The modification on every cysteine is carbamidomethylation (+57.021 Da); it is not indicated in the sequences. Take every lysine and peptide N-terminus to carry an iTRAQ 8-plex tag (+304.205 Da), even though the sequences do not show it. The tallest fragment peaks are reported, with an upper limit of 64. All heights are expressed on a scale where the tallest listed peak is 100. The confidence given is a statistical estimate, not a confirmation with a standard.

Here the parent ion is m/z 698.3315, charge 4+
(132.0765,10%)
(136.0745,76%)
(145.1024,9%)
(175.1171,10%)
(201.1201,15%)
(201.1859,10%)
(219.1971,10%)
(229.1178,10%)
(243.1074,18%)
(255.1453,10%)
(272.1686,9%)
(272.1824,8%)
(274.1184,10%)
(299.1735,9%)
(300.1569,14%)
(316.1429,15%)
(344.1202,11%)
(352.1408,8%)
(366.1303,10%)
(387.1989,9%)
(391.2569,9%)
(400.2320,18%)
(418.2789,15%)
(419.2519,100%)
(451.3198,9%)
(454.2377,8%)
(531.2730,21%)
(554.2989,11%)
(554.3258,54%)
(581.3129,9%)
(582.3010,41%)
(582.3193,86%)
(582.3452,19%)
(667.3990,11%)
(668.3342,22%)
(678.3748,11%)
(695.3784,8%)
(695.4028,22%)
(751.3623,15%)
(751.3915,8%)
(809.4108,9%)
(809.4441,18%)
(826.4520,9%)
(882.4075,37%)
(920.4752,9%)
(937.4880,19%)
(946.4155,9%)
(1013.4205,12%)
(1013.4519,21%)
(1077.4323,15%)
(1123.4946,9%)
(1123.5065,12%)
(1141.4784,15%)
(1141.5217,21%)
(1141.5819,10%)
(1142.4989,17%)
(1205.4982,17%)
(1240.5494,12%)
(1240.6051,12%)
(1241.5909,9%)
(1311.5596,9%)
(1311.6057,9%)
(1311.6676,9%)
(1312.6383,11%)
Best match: NYINQYSDIAVQMMM[Oxidation]HMQPR (low); or NYINQYSDIAVQMM[Oxidation]MHMQPR (low)
Observed mass: 2789.297 Da
Peak labels, taking the likeliest candidate:
  136.0745 imm Y
  175.1171 y1
  229.1178 internal DI
  243.1074 internal NQ
  255.1453 y2-NH3
  272.1686 y2
  299.1735 internal AVQ
  300.1569 internal DIA
  316.1429 y7^3
  366.1303 internal YSD
  391.2569 a1
  400.2320 y3
  419.2519 b1
  531.2730 y4
  554.3258 a2
  582.3193 b2
  667.3990 a3
  668.3342 y5
  678.3748 b3-NH3
  695.4028 b3
  751.3623 y6-CH4SO
  809.4441 b4
  882.4075 y7-CH4SO
  920.4752 b5-NH3
  937.4880 b5
  946.4155 y7
  1013.4519 y8-CH4SO
  1077.4323 y8
  1205.4982 y9
  1311.6057 y11-CH4SO

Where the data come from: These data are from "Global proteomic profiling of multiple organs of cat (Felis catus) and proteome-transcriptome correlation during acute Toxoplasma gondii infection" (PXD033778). Sampled organism(s): Felis catus. Sample details: time: 7 days post-infection. The protease here was trypsin. Note that the instrument was TripleTOF 5600.